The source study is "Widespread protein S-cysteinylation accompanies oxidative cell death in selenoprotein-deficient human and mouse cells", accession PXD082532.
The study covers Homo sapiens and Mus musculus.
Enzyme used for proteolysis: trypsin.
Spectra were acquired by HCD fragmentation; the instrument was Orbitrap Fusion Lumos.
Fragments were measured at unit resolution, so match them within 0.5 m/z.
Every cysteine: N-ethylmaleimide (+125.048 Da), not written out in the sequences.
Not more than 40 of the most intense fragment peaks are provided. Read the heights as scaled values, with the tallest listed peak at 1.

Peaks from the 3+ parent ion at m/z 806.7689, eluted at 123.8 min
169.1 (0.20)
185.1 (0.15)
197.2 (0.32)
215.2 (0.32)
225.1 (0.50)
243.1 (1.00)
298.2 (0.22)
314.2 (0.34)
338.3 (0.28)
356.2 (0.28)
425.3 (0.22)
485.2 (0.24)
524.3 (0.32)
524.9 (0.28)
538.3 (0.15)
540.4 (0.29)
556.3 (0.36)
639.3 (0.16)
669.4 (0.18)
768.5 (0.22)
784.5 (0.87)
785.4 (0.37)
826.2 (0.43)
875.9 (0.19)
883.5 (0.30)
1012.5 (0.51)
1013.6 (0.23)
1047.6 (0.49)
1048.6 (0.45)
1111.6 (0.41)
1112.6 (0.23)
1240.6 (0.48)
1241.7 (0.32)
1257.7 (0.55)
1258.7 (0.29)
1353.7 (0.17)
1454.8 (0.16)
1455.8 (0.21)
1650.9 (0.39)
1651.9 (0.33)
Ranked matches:
#1 (ac)-EALEALVPVTIEVEVPFDLHR [0.60]
What each peak is: a2 = 215.2; b2-H2O = 225.1; b2 = 243.1; b3-H2O = 338.3; b3 = 356.2; y3 = 425.3; b4 = 485.2; b10-H2O++ = 524.3; b5-H2O = 538.3; y4 = 540.4; b5 = 556.3; b6 = 669.4; b7 or b14++ = 768.5; y6 = 784.5; y6 isotope = 785.4; y14++ = 826.2; y15++ = 875.9; y7 = 883.5; y8 = 1012.5; y8 isotope = 1013.6; b10-H2O = 1047.6; y9 = 1111.6; y9 isotope = 1112.6; y10 = 1240.6; y10 isotope = 1241.7; y11 = 1353.7; y12 = 1454.8; y14 = 1650.9; y14 isotope = 1651.9